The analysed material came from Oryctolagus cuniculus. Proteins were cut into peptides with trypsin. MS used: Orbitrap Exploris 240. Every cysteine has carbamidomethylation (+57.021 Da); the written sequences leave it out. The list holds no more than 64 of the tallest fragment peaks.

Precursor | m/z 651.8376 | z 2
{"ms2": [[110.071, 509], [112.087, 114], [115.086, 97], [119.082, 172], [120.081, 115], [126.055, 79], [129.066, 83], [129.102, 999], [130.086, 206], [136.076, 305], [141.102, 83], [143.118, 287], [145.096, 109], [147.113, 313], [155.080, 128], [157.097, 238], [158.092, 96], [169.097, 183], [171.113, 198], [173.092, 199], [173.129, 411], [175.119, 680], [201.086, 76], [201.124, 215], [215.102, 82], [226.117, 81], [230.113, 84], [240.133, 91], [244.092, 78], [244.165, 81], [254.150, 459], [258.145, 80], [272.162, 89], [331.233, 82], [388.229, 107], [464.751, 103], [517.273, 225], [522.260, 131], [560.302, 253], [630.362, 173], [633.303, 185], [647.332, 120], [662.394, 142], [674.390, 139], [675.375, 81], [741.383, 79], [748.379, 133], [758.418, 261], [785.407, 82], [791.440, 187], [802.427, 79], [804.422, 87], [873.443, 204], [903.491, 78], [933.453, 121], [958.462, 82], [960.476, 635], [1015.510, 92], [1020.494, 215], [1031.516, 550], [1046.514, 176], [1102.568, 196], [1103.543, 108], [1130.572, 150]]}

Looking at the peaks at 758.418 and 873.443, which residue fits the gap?
Peak-to-peak difference 115.025; matches aspartate (D), residue mass 115.027.

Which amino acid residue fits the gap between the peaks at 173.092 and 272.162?
Peak-to-peak difference 99.070; matches valine (V), residue mass 99.068.

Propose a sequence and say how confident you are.
ATVASDQIEVNR
Assignment confidence: high

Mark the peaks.
* 112.087 = imm R-NH3
* 145.096 = a2
* 155.080 = b2-H2O
* 158.092 = y1-NH3
* 173.092 = b2
* 175.119 = y1
* 240.133 = internal VAS-H2O
* 244.165 = a3
* 254.150 = b3-H2O
* 258.145 = internal VAS
* 272.162 = b3
* 388.229 = y3
* 517.273 = y4
* 630.362 = y5
* 741.383 = y6-NH3
* 758.418 = y6
* 873.443 = y7
* 960.476 = y8
* 1031.516 = y9
* 1130.572 = y10

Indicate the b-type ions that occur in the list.
b2 and b3.